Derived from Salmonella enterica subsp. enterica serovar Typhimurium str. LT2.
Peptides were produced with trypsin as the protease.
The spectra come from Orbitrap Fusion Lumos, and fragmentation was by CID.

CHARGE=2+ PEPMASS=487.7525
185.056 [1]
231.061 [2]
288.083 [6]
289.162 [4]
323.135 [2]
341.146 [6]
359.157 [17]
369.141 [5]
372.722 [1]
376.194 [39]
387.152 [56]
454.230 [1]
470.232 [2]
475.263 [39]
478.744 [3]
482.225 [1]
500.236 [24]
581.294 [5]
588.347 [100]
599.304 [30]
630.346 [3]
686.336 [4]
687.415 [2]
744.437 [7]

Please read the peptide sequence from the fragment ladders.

Taking the precursor at m/z 487.7525 with its charge of 2+, we get a neutral mass of 973.490 Da.

The y series goes from the C-terminus, and its starting value is water plus a proton (19.018):
y2 289.162: +270.144 = a gap (could be N + R, in either order)
y3 376.194: +87.032 = S
y4 475.263: +99.069 = V
y5 588.347: +113.084 = L/I
y6 687.415: +99.068 = V
y7 744.437: +57.022 = G
MH+ - last y ion: 230.06 = perhaps D + D

b series, reading in from the N-terminus, initial value a proton (1.007):
b2 231.061: +230.054 = perhaps D + D
b3 288.083: +57.022 = G
b4 387.152: +99.069 = V
b5 500.236: +113.084 = L/I
b6 599.304: +99.068 = V
b7 686.336: +87.032 = S
Step from the final b ion to the whole peptide (MH+ - H2O): 270.15 = a gap (could be N + R, in either order)

Combined: {230.054}GVLVS{270.144}. These steps give only the mass of each gap. L = Leu or Ile.

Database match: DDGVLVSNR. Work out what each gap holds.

The gap of 230.054 is DD, calculated 230.054.
The gap of 270.144 is NR, calculated 270.144.
Total: 973.483 Da calculated, 973.490 Da from the precursor.

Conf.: 99%
Matched peaks: 231.061 b2, 288.083 b3, 289.162 y2, 359.157 a4, 369.141 b4-H2O, 372.722 y7++, 376.194 y3, 387.152 b4, 475.263 y4, 478.744 prec-H2O++, 482.225 b5-H2O, 500.236 b5, 581.294 b6-H2O, 588.347 y5, 599.304 b6, 686.336 b7, 687.415 y6, 744.437 y7